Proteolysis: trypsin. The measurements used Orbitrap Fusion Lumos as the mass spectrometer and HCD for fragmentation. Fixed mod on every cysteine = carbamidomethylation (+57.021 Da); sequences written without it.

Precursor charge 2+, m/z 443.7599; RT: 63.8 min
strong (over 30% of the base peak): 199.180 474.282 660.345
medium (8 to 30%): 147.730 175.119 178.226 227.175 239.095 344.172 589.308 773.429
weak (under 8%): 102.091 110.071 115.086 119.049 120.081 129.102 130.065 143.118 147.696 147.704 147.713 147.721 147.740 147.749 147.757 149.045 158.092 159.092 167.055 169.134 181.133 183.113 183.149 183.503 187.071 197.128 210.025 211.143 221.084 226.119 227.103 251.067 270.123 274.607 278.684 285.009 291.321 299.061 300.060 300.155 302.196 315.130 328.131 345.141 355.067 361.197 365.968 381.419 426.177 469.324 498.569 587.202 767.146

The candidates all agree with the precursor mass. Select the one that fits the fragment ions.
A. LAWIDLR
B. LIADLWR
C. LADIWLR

Choice B, LIADLWR. b and y ions that find a matching peak: 2 for A, 7 for B and 4 for C.

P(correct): 0.99
Labelled peaks:
y1 +R: 175.119
y2 +W: 361.197
y3 +L: 474.282
y4 +D: 589.308
y5 +A: 660.345
y6 +I: 773.429
b2 +LI: 227.175
y1-17: 158.092
y2-17: 344.172
a2: 199.180
internal AD: 187.071
internal IAD: 300.155
imm. W: 159.092